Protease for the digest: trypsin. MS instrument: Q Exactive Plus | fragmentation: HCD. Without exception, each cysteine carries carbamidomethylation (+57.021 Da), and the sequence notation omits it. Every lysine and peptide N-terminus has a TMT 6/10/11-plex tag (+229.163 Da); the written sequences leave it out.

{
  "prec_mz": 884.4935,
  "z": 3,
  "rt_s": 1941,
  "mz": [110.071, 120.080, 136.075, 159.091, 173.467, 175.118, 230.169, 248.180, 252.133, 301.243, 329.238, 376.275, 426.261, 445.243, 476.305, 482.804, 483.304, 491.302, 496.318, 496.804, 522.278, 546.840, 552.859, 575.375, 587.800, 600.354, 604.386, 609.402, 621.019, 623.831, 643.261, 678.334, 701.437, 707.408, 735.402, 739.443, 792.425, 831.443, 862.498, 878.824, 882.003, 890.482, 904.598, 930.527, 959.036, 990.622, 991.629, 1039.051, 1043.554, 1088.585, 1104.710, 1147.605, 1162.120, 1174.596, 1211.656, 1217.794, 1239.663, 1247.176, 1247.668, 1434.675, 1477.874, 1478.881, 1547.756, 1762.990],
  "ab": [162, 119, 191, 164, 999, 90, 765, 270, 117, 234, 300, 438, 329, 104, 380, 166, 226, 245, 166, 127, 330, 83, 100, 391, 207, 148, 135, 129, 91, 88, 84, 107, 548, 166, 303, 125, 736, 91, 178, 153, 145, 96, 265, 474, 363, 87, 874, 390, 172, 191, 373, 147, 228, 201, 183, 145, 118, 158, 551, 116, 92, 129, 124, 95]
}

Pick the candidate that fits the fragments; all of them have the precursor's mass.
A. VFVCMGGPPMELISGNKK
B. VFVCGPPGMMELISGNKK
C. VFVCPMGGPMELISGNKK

It is B, VFVCGPPGMMELISGNKK. Number of matched b and y ions: 21 for A, 26 for B and 21 for C.

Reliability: very strong, 99%
Interpreted peaks:
* 120.08 = immonium F
* 230.17 = tag ion
* 252.13 = GPP internal
* 301.24 = a1
* 329.24 = b1
* 376.28 = y1
* 476.31 = b2
* 496.32 = y5^2
* 552.86 = y6^2
* 575.38 = b3
* 609.40 = y7^2
* 643.26 = PPGMME internal
* 707.41 = a4
* 735.40 = b4
* 739.44 = y9^2
* 792.43 = b5
* 878.82 = p-17^3
* 882.00 = y12^2
* 904.60 = y4
* 930.53 = y13^2
* 959.04 = y14^2
* 991.63 = y5
* 1039.05 = y15^2
* 1043.55 = b8
* 1088.59 = y16^2
* 1104.71 = y6
* 1162.12 = y17^2
* 1174.60 = b9
* 1217.79 = y7
* 1434.68 = b11
* 1477.87 = y9
* 1478.88 = y9 iso1
* 1547.76 = b12
* 1762.99 = y12